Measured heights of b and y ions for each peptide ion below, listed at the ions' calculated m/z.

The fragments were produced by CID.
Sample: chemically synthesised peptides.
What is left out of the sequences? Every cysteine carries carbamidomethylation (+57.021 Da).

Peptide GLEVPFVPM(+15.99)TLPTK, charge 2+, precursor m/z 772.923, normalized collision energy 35
300.155	12	b3
345.213	8	y3
399.224	18	b4
496.277	1	b5
573.815	27	y10++
623.349	8	y11++
643.345	3	b6
742.413	22	b7
803.433	29	y7
902.502	4	y8
1049.570	3	y9
1146.623	100	y10
1200.633	12	b11
1245.691	2	y11

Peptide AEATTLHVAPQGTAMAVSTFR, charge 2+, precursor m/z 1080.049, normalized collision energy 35
510.267	4	y4
587.304	1	b6
609.336	2	y5
680.373	3	y6
724.362	15	b7
786.901	11	y15++
811.413	2	y7
823.431	35	b8
843.443	2	y16++
882.450	3	y8
894.468	39	b9
944.491	2	y18++
980.009	12	y19++
983.498	2	y9
1040.519	5	y10
1119.579	2	b11
1168.578	2	y11
1265.631	94	y12
1336.668	100	y13
1348.686	1	b14
1435.736	31	y14
1479.726	2	b15
1550.763	2	b16
1572.795	25	y15
1649.832	6	b17
1685.879	2	y16
1984.980	1	b20

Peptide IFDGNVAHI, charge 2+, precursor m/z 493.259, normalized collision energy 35
261.160	26	b2
269.161	3	y2
340.198	7	y3
376.187	7	b3
427.711	6	b8++
436.717	6	y8++
439.266	3	y4
553.309	2	y5
610.331	12	y6
646.320	2	b6
725.358	100	y7
854.416	2	b8
872.426	11	y8

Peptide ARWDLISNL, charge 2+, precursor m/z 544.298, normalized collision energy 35
228.146	3	b2
246.145	10	y2
333.177	49	y3
378.214	4	b6++
414.225	1	b3
421.730	2	b7++
446.261	12	y4
478.751	20	b8++
529.252	4	b4
559.345	2	y5
642.336	16	b5
755.420	100	b6
842.452	21	b7
860.451	3	y7
956.495	11	b8

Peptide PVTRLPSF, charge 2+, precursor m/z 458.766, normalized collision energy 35
166.086	11	y1
197.128	20	b2
253.118	2	y2
284.184	1	b5++
298.176	3	b3
332.711	9	b6++
350.171	22	y3
360.706	1	y6++
376.227	30	b7++
410.240	2	y7++
454.277	3	b4
567.361	29	b5
619.356	5	y5
664.414	1	b6
720.404	100	y6
751.446	16	b7
819.472	10	y7

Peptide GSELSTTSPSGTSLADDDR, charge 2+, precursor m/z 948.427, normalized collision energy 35
290.146	3	y2
387.187	2	b4
405.173	4	y3
474.219	3	b5
520.200	7	y4
575.267	2	b6
591.237	12	y5
676.315	5	b7
704.321	5	y6
711.821	2	y14++
755.337	4	y15++
763.347	11	b8
791.353	12	y7
811.879	7	y16++
876.400	3	y17++
892.401	3	y8
919.916	1	y18++
1036.454	4	y10
1105.501	4	b12
1133.507	100	y11
1192.533	1	b13
1220.539	51	y12
1305.617	5	b14
1321.587	18	y13
1376.654	3	b15
1422.634	13	y14
1491.681	5	b16
1509.666	10	y15
1606.708	3	b17
1721.735	2	b18

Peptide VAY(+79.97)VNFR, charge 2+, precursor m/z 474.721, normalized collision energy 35
171.113	14	b2
175.119	3	y1
322.187	7	y2
414.142	21	b3
425.186	46	y6++
436.230	15	y3
513.211	6	b4
535.299	19	y4
627.254	3	b5
774.322	2	b6
778.328	100	y5
849.365	24	y6

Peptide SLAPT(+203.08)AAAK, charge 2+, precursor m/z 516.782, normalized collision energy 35
201.123	22	b2
272.160	25	b3
360.224	2	y4
369.213	1	b4
381.206	14	y6++
416.724	35	y7++
473.266	15	y8++
664.351	18	y5
673.340	100	b5
761.404	52	y6
815.415	2	b7
832.441	46	y7
886.452	3	b8

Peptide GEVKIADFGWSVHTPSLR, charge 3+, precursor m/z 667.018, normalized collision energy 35
286.140	2	b3
355.701	13	y6++
375.235	1	y3
405.235	2	y7++
414.235	6	b4
448.751	6	y8++
459.240	1	b9++
472.288	36	y4
527.319	21	b5
541.791	3	y9++
552.280	2	b10++
570.301	9	y10++
573.336	40	y5
595.796	4	b11++
598.356	9	b6
643.836	100	y11++
645.330	22	b12++
701.349	17	y12++
710.394	48	y6
713.383	51	b7
736.868	72	y13++
764.383	22	b14++
793.410	97	y14++
809.463	10	y7
812.910	3	b15++
856.426	2	b16++
857.457	31	y15++
860.451	5	b8
896.495	13	y8
906.991	10	y16++
912.968	3	b17++
917.473	10	b9
1103.552	6	b10
1139.596	2	y10
1190.584	4	b11
1286.664	1	y11
1289.652	6	b12

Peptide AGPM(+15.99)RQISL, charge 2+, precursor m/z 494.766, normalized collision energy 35
219.134	35	y2
226.119	2	b3
265.131	1	b5++
308.692	2	y5++
329.160	5	b6++
332.218	3	y3
373.154	7	b4
382.210	3	y6++
385.703	32	b7++
429.219	63	b8++
430.737	100	y7++
459.247	24	y8++
460.277	6	y4
529.255	4	b5
616.378	7	y5
657.314	11	b6
763.413	1	y6
770.398	65	b7
857.430	3	b8
860.466	2	y7

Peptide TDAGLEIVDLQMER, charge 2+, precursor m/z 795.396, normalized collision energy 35
288.119	2	b3
304.162	5	y2
345.140	3	b4
435.202	21	y3
458.225	13	b5
563.261	31	y4
587.267	21	b6
623.329	2	y10++
676.345	48	y5
687.358	17	y12++
700.351	42	b7
791.372	1	y6
799.420	1	b8
890.440	100	y7
914.447	13	b9
1003.524	67	y8
1027.531	16	b10
1132.567	62	y9
1155.589	14	b11
1245.651	5	y10
1286.630	5	b12
1302.672	8	y11
1373.709	2	y12
1415.672	5	b13

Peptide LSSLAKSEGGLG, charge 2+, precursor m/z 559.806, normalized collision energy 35
189.123	6	y2
201.123	17	b2
246.145	4	y3
288.155	5	b3
300.689	3	b6++
303.166	12	y4
324.172	2	y7++
359.690	2	y8++
401.239	11	b4
408.727	5	b8++
416.232	3	y9++
432.209	5	y5
437.237	7	b9++
459.748	18	y10++
465.748	11	b10++
472.277	27	b5
503.264	13	y11++
519.241	21	y6
522.290	82	b11++
600.372	21	b6
647.336	56	y7
687.404	8	b7
718.373	100	y8
816.446	27	b8
831.457	20	y9
873.468	12	b9
918.489	80	y10
930.489	55	b10
1005.521	11	y11

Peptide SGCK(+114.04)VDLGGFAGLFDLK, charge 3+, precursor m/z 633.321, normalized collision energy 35
260.197	7	y2
261.650	2	y4++
305.091	4	b3
375.224	13	y3
381.166	1	b6++
382.221	2	y7++
437.708	6	b7++
455.755	12	y8++
466.219	8	b8++
484.266	5	y9++
494.729	5	b9++
512.777	5	y10++
522.292	25	y4
547.229	10	b4
568.264	38	b10++
569.319	14	y11++
603.782	74	b11++
646.298	14	b5
676.366	8	y13++
688.835	22	b13++
692.398	100	y6
761.325	9	b6
762.369	12	b14++
763.435	61	y7
797.435	7	y14++
819.883	9	b15++
874.409	13	b7
876.425	15	b16++
877.451	5	y15++
905.961	1	y16++
910.503	7	y8
931.430	7	b8
967.525	11	y9
988.452	7	b9
1024.546	13	y10
1135.520	2	b10